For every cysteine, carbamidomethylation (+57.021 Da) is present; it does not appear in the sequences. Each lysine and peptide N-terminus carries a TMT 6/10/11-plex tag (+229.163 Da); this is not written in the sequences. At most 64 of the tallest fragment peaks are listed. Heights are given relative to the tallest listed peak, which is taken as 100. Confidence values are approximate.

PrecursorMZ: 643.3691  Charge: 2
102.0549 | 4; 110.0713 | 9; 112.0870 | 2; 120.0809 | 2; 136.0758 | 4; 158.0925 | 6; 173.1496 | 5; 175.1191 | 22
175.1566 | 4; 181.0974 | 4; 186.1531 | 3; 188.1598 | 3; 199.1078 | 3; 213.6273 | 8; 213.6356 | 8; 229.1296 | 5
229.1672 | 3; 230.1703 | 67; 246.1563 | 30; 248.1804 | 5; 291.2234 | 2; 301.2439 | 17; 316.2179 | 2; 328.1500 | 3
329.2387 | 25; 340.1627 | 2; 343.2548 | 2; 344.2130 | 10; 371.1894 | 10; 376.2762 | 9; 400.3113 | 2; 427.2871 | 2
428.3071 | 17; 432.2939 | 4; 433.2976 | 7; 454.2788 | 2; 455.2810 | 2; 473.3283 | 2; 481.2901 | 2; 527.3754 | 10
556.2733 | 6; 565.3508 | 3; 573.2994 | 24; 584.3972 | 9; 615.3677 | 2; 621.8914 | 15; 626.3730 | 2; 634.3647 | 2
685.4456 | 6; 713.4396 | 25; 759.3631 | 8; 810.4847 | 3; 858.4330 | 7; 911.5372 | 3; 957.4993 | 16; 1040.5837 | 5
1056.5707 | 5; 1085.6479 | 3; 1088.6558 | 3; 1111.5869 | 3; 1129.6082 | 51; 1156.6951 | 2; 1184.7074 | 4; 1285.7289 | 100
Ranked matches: {"VVVGEPTEAR": "99%"}
PTMs: only the fixed ones | Monoisotopic mass: 1284.7241 Da | Error: -0.3 ppm | Explained intensity: 67% | Cleavages seen: 9 of 9 | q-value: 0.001
Peak annotations: 175.12 is y1, 246.16 is y2, 573.30 is y5, 759.36 is y7, 858.43 is y8, 957.50 is y9, 329.24 is b1, 428.31 is b2, 527.38 is b3, 584.40 is b4, 713.44 is b5, 810.48 is b6, 911.54 is b7, 1040.58 is b8, 158.09 is y1-NH3, 229.13 is y2-NH3, 556.27 is y5-NH3, 301.24 is a1, 400.31 is a2, 685.45 is a5, 634.36 is p-H2O++, 1285.73 is p, 328.15 is int EPT, 102.05 is E immonium, 112.09 is R-NH3 immonium, 230.17 is cleaved tag

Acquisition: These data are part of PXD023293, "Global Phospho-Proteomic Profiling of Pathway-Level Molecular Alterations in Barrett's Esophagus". Sample from Homo sapiens. Recorded for this sample: material: esophageal biopsy; multiplexed: Barrett's esophagus, paired adjacent normal and non-Barrett's control biopsies. enzyme=trypsin. Instrument for these spectra: Q Exactive HF-X. The software merged each recognised isotope cluster into one peak at charge 1.